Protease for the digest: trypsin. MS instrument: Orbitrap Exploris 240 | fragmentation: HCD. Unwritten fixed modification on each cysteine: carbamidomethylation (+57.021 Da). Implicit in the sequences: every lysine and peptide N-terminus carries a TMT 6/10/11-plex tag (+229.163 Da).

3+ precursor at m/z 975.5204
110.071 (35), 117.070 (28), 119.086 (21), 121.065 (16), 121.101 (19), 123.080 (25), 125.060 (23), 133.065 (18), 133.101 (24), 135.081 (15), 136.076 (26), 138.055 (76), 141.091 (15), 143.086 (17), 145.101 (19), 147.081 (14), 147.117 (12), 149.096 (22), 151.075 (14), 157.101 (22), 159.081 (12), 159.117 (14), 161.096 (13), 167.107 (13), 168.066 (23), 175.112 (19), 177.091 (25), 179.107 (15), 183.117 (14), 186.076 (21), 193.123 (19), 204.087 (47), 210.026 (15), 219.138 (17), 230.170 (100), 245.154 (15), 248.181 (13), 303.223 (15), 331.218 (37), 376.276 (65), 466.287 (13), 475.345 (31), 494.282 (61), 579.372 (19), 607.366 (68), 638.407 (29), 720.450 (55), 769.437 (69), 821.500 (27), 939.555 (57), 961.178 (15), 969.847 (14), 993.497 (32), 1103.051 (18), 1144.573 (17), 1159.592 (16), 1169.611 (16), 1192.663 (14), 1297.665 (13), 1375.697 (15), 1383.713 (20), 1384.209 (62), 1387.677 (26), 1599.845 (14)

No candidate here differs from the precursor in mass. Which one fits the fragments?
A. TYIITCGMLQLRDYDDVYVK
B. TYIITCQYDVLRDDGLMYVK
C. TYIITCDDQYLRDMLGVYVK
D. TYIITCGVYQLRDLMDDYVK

Candidate B: TYIITCQYDVLRDDGLMYVK. The counts of b and y ions that match are 12 for A, 16 for B, 11 for C and 12 for D.

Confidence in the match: firm
Peak labels: 376.28 [y1]; 475.35 [y2]; 638.41 [y3]; 939.56 [y6]; 1169.61 [y8]; 1103.05 [y16++]; 1159.59 [y17++]; 1297.67 [y19++]; 331.22 [b1]; 494.28 [b2]; 607.37 [b3]; 720.45 [b4]; 821.50 [b5]; 1387.68 [b9]; 1599.85 [b11]; 993.50 [b14++]; 303.22 [a1]; 466.29 [a2]; 579.37 [a3]; 969.85 [precursor-NH3+++]; 136.08 [imm. Y]; 230.17 [intact tag]